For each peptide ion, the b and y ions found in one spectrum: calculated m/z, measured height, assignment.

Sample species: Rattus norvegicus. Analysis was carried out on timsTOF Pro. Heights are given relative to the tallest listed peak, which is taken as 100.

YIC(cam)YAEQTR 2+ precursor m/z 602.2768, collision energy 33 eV
928.39/50 [b7]
927.40/100 [y7]
767.37/40 [y6]
604.30/51 [y5]
533.27/36 [y4]
437.19/35 [b3]
404.23/22 [y3]

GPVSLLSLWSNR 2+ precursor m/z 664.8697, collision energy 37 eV
1075.59/44 [y9]
988.56/48 [y8]
875.47/62 [y7]
762.39/33 [y6]
562.27/100 [y4]

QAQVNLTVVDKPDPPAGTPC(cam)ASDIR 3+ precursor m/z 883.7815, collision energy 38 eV
1408.74/38 [b13]
1241.59/17 [y12]
1225.62/73 [y23(2+)]
1181.57/27 [b23(2+)]
1161.59/48 [y22(2+)]
1144.54/29 [y11]
1112.06/29 [y21(2+)]
1055.04/50 [y20(2+)]
998.49/92 [y19(2+)]
976.45/34 [y9]
953.54/29 [b9]
947.97/36 [y18(2+)]
916.48/30 [b18(2+)]
898.44/47 [y17(2+)]
854.47/52 [b8]
848.90/41 [y16(2+)]
837.45/30 [b16(2+)]
818.38/100 [y7]
791.39/67 [y15(2+)]
755.40/57 [b7]
727.34/57 [y14(2+)]
704.88/36 [b13(2+)]
654.36/57 [b6]
621.30/57 [y12(2+)]
561.30/60 [y5]
541.27/62 [b5]
524.25/35 [y10(2+)]
427.23/46 [b4]
328.16/49 [b3]
288.20/45 [y2]

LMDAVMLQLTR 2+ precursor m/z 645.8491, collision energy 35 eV
1177.61/21 [y10]
1046.57/49 [y9]
931.54/63 [y8]
860.50/69 [y7]
761.43/95 [y6]
661.30/8 [b6]
630.39/100 [y5]
530.26/61 [b5]
431.20/40 [b4]
360.16/88 [b3]
276.17/64 [y2]
245.13/49 [b2]

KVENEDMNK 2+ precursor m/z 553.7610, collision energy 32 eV
978.42/28 [y8]
960.41/4 [b8]
879.35/64 [y7]
846.37/23 [b7]
750.31/43 [y6]
715.33/100 [b6]
636.27/15 [y5]
600.30/13 [b5]
507.22/41 [y4]
392.20/79 [y3]
357.21/41 [b3]

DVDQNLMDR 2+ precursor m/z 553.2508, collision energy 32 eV
891.40/100 [y7]
816.36/23 [b7]
776.37/57 [y6]
685.32/26 [b6]
648.31/67 [y5]
572.23/34 [b5]
534.27/60 [y4]
458.19/14 [b4]
421.19/95 [y3]
330.13/49 [b3]
290.15/30 [y2]
215.10/36 [b2]

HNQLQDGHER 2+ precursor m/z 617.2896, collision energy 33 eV
1096.51/46 [y9]
982.47/32 [y8]
930.42/62 [b8]
854.41/90 [y7]
741.33/100 [y6]
613.27/90 [y5]
498.24/97 [y4]
493.25/51 [b4]

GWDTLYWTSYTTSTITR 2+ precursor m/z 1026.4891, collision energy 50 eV
1479.71/39 [y12]
1374.60/50 [b11]
1316.65/22 [y11]
1130.57/88 [y10]
1029.52/70 [y9]
942.49/38 [y8]
922.41/55 [b7]
779.43/58 [y7]
736.33/58 [b6]
577.33/28 [y5]
573.27/64 [b5]
460.18/100 [b4]

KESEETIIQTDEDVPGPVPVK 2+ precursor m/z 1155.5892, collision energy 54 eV
1617.75/37 [b14]
1493.78/61 [y14]
1380.70/24 [y13]
1252.64/77 [y12]
1159.58/12 [b10]
1058.54/52 [b9]
1036.57/73 [y10]
930.48/57 [b8]
817.39/100 [b7]
792.50/87 [y8]
704.31/65 [b6]
693.43/61 [y7]
603.26/93 [b5]
539.36/79 [y5]
474.22/91 [b4]
442.30/31 [y4]
343.23/47 [y3]

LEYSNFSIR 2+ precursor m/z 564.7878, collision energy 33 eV
1015.48/42 [y8]
886.44/95 [y7]
841.37/24 [b7]
754.34/26 [b6]
723.38/100 [y6]
636.35/32 [y5]
522.30/34 [y4]
493.23/13 [b4]
375.24/29 [y3]
288.20/23 [y2]
243.13/87 [b2]

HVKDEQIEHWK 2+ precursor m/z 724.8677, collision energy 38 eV
1212.60/57 [y9]
1116.54/63 [b9]
969.48/39 [y7]
840.44/76 [y6]
599.29/66 [y4]
470.25/22 [y3]
333.19/83 [y2]
237.13/100 [b2]

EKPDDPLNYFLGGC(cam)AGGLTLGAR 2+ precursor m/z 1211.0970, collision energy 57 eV
1349.70/58 [y14]
1202.63/64 [y13]
1089.55/38 [y12]
1072.49/48 [b9]
1032.53/69 [y11]
815.47/57 [y9]
795.39/17 [b7]
630.39/44 [y6]
585.25/68 [b5]
517.31/100 [y5]
470.22/40 [b4]

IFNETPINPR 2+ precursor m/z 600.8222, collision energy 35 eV
1087.55/22 [y9]
940.48/44 [y8]
826.44/48 [y7]
697.40/89 [y6]
605.29/21 [b5]
596.35/100 [y5]
504.25/32 [b4]
499.30/30 [y4]
386.21/36 [y3]
375.20/41 [b3]
272.17/23 [y2]
261.16/55 [b2]